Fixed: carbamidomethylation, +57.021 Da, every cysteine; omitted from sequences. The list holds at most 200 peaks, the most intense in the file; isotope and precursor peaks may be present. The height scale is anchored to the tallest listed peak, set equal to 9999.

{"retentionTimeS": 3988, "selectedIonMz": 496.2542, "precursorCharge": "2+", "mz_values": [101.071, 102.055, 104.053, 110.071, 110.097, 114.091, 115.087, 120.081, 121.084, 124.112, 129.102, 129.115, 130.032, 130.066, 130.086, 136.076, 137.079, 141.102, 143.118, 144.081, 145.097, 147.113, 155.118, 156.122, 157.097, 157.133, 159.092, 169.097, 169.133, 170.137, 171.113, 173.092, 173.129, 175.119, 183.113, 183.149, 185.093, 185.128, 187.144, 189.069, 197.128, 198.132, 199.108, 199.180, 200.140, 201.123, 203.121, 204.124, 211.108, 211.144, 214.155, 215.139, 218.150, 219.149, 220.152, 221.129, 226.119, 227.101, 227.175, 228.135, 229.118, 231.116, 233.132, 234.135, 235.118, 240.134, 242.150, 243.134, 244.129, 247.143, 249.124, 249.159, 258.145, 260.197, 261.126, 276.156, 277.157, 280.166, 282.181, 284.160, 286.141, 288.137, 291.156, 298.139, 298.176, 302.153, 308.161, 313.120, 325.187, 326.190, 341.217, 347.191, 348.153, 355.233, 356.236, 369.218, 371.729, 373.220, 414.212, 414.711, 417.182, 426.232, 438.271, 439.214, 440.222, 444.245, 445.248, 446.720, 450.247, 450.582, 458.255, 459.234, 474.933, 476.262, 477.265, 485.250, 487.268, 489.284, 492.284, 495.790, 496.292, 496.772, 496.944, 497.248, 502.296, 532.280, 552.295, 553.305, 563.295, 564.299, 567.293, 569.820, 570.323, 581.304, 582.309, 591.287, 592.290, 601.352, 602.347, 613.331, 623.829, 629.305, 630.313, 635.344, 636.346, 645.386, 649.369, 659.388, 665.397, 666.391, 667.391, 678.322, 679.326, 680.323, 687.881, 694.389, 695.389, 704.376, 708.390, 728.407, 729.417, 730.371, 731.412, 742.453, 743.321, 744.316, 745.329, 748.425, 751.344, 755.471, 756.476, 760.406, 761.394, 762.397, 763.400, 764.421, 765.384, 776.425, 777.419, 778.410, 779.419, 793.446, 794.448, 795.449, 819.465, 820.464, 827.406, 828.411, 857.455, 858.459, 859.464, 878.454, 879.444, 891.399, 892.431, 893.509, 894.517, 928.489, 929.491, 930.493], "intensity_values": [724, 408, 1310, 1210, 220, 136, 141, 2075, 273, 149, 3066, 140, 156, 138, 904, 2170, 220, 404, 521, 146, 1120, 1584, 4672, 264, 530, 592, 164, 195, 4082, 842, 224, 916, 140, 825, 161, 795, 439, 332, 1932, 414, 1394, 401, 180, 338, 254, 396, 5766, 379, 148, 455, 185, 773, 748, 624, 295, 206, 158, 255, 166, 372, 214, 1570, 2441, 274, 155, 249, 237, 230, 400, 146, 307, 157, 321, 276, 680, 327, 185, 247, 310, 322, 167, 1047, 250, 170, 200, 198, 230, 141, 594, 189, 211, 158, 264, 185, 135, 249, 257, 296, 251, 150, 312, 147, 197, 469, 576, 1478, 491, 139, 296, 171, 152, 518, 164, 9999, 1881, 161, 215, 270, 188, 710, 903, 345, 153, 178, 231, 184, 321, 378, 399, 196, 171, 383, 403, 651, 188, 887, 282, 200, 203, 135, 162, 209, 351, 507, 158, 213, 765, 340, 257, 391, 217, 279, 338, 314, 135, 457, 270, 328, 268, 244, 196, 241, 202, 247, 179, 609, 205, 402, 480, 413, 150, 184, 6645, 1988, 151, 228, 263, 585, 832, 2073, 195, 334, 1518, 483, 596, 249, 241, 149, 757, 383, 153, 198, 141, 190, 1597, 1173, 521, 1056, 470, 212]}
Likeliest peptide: VMGIDPGFR - 0.99
PTMs: none | Molecular formula: C44H70N12O12S | Theoretical neutral mass: 990.4957 Da | Precursor error: -1.9 ppm | Matched intensity: 32% | Bonds covered: 6 of 8 | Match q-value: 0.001 | Measured neutral mass: 990.494 Da
Matched peaks: immonium M (104.05), immonium F (120.08), immonium F 13C (121.08), immonium R (129.12), y1+ (175.12), a2+ (203.12), a2+ 13C (204.12), b2+ (231.12), int GID (286.14), b3+ (288.14), int MGI (302.15), int MGID (417.18), y8++ (446.72), y4-NH3+ (459.23), y4+ (476.26), y4+ 13C (477.27), y5+ (591.29), y5+ 13C (592.29), y6+ (704.38), y7+ (761.39), y7+ 13C (762.40), y7+ 13C2 (763.40), y8+ (892.43)
Probable second peptide in the scan: M(+15.99)ISPLAYIHPEAK [z=3] - y1+ (147.11), y2+ (218.15), b2+ (261.13), y3+ (347.19), y4+ (444.25), y5+ (581.30), y6+ (694.39), y7+ (857.46), y8+ (928.49)

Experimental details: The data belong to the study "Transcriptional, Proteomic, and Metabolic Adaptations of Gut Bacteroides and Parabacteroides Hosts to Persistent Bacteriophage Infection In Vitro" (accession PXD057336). The protease here was trypsin. Data were collected with HCD fragmentation on Orbitrap Exploris 480.